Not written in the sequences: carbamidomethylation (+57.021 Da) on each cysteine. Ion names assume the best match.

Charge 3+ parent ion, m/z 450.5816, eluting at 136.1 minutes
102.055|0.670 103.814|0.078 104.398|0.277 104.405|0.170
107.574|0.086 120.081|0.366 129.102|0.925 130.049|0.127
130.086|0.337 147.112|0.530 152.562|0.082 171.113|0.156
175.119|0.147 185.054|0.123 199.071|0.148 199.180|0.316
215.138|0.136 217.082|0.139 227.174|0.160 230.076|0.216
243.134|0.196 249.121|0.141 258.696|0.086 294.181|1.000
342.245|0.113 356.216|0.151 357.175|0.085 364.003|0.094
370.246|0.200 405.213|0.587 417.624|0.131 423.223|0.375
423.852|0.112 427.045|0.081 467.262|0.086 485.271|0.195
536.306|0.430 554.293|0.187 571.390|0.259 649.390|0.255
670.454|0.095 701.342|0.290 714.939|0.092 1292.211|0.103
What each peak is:
y2 294.181
y1-H2O 129.102
imm E 102.055
y3-H2O 405.213
y1 147.112
y4 536.306
y3 423.223
y1-NH3 130.086
internal LI-CO 199.180
b7 701.342
y5 649.390
b4 370.246
internal EL 243.134
b5 485.271
b6-H2O 554.293
internal LI 227.174
internal GL 171.113
internal ELI 356.216
internal SE-H2O 199.071
internal SE 217.082
internal EL-CO 215.138
b5-H2O 467.262
internal AGLD 357.175
Likeliest peptide: KAGLDSELIEFK
How sure: almost certain, 99%
Molecular formula: C61H100N14O20
Bond coverage: 7 of 11
Precursor neutral mass: 1348.723 Da

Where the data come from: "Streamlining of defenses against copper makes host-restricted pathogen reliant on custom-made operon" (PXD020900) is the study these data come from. Organism(s): Bordetella bronchiseptica. Sample details: material: cells; medium: Stainer-Scholte medium. The protease used was trypsin. Spectrometer: Q Exactive.